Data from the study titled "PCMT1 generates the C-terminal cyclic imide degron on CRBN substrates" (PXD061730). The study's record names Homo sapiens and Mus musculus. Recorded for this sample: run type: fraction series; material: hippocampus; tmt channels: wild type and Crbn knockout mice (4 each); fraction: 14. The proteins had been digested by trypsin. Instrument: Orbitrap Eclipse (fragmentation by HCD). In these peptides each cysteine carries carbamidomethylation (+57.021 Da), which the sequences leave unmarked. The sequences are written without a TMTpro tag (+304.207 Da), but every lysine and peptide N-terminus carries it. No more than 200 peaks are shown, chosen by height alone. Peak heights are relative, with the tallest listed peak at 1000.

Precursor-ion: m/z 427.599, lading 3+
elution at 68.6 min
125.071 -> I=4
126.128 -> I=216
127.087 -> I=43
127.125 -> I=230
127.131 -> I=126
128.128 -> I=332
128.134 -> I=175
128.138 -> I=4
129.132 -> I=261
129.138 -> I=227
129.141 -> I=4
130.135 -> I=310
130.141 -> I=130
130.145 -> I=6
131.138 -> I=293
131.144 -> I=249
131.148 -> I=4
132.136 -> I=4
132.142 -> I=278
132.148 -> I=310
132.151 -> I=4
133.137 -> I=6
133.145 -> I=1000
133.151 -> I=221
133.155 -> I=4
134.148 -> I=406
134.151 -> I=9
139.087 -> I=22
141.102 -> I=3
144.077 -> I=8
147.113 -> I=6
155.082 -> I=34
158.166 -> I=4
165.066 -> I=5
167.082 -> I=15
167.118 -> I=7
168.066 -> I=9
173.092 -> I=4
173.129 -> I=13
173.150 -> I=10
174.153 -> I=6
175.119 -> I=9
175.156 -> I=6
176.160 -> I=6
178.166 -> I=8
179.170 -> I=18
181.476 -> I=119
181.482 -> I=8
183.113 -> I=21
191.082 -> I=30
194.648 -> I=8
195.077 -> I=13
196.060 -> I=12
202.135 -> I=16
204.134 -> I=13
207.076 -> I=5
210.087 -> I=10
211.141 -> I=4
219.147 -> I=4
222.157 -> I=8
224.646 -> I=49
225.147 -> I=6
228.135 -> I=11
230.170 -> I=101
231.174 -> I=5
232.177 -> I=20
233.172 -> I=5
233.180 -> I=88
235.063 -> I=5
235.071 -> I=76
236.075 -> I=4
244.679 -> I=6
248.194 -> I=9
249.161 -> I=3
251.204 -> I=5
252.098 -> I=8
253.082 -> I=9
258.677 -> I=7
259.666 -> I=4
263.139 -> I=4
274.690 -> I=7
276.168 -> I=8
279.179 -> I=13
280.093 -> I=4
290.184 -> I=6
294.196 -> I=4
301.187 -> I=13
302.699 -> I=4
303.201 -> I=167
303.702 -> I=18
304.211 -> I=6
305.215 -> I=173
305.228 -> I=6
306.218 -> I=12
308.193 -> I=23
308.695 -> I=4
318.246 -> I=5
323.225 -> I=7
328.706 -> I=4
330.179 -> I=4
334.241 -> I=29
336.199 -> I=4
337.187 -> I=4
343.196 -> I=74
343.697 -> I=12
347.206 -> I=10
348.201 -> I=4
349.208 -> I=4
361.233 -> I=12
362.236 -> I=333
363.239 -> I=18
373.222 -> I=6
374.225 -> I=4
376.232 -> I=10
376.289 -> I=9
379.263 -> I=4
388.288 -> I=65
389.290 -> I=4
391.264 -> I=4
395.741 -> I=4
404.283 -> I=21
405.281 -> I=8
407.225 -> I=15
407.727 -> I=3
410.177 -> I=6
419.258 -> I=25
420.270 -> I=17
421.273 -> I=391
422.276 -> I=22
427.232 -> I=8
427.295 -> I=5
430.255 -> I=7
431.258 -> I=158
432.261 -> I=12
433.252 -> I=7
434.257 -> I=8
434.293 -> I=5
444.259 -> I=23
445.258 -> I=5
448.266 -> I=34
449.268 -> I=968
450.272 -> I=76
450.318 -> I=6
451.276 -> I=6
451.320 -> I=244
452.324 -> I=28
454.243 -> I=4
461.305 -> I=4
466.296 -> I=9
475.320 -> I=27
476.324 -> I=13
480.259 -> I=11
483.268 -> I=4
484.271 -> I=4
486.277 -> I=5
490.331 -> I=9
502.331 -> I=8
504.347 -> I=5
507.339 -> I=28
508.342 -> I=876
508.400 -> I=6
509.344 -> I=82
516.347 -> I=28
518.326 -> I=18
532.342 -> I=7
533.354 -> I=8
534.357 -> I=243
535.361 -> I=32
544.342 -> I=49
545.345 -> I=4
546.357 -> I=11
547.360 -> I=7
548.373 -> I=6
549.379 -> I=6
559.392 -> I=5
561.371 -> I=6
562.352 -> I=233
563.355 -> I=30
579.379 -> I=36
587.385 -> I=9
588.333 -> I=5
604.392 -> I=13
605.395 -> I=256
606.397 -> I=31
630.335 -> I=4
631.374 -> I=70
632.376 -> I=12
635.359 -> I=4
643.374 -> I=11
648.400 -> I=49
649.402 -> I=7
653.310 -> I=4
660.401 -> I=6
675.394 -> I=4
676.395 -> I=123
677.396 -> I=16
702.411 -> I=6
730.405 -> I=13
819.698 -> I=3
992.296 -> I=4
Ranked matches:
1. GSLNPGK, 0.95
Mods: only the fixed ones | Bond coverage: 6 of 6 | Neutral mass: 1279.775 Da
Annotation: 133.145 = tag reporter; 449.268 = b2+; 508.342 = y2+; 134.148 = tag reporter; 421.273 = a2+; 362.236 = b1+; 128.128 = tag reporter; 132.148 = tag reporter; 130.135 = tag reporter; 131.138 = tag reporter; 132.142 = tag reporter; 129.132 = tag reporter; 605.395 = y3+; 131.144 = tag reporter; 451.320 = y1+; 534.357 = a3+; 562.352 = b3+; 127.125 = tag reporter; 129.138 = tag reporter; 133.151 = tag reporter; 126.128 = tag reporter; 128.134 = tag reporter; 305.215 = cleaved tag; 303.201 = y3++; 431.258 = b2-H2O+; 130.141 = tag reporter; 127.131 = tag reporter; 676.395 = b4+; 509.344 = y2+ isotope; 450.272 = b2+ isotope; 544.342 = b3-H2O+; 648.400 = a4+; 127.087 = int(PG-CO); 155.082 = int(PG); 535.361 = a3+ isotope; 606.397 = y3+ isotope; 563.355 = b3+ isotope; 334.241 = a1+; 452.324 = y1+ isotope; 422.276 = a2+ isotope; 303.702 = y3++ isotope; 363.239 = b1+ isotope; 677.396 = b4+ isotope; 432.261 = b2-H2O+ isotope; 306.218 = cleaved tag isotope; 228.135 = int(LN); 490.331 = y2-H2O+; 134.151 = tag reporter; 587.385 = y3-H2O+; 649.402 = a4+ isotope; 133.137 = tag reporter; 130.145 = tag reporter; 702.411 = y4-NH3+; 451.276 = b2+ 2nd isotope; 434.293 = y1-NH3+; 545.345 = b3-H2O+ isotope; 132.151 = tag reporter; 133.155 = tag reporter; 131.148 = tag reporter; 132.136 = tag reporter; 129.141 = tag reporter; 128.138 = tag reporter